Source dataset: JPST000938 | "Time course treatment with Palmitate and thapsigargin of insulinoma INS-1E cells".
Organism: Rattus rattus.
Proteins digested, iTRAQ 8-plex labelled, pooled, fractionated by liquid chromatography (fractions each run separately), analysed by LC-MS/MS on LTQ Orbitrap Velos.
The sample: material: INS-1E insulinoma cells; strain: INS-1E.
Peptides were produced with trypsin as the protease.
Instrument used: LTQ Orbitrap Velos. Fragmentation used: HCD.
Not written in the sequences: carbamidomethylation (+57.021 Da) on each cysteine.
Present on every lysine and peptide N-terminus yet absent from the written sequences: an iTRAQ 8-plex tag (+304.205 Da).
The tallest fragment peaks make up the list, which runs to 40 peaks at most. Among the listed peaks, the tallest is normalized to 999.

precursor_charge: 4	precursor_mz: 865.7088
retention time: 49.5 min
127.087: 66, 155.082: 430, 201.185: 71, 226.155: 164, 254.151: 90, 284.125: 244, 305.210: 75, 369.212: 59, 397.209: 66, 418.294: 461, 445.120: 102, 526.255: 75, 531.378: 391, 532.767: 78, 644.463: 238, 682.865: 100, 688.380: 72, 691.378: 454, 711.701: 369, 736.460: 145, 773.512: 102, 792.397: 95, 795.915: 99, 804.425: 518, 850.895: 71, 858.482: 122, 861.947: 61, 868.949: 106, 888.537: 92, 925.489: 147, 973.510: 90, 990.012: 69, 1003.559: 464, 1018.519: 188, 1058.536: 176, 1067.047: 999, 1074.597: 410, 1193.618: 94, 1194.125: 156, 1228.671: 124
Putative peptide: ILLEDDAPGVPGEIEPEPGYRGDREK (firm)
Modifications: only the fixed ones
Calculated mass: 3458.8143 Da
Mass error: -2.4 ppm
Bonds covered: 16 of 25
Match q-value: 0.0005
Stretches of unproven order: P8-G9, P16-E17, P18-D23, R24-K26
Marked peaks: {"y3": 736.460, "y9++": 691.378, "y11++": 804.425, "y12++": 868.949, "y13++": 925.489, "y14++": 990.012, "y15++": 1018.519, "y16++": 1067.047, "y16+++": 711.701, "y19++": 1193.618, "b1": 418.294, "b2": 531.378, "b3": 644.463, "b4": 773.512, "b5": 888.537, "b6": 1003.559, "b7": 1074.597, "b9": 1228.671, "y9-NH3++": 682.865, "y11-NH3++": 795.915, "y16-NH3++": 1058.536, "int. PG-CO": 127.087, "int. PG": 155.082, "int. PGV": 254.151, "int. DAP": 284.125, "int. PGEI": 397.209, "int. PGEIE": 526.255, "intact tag": 305.210, "y19++ M+1": 1194.125}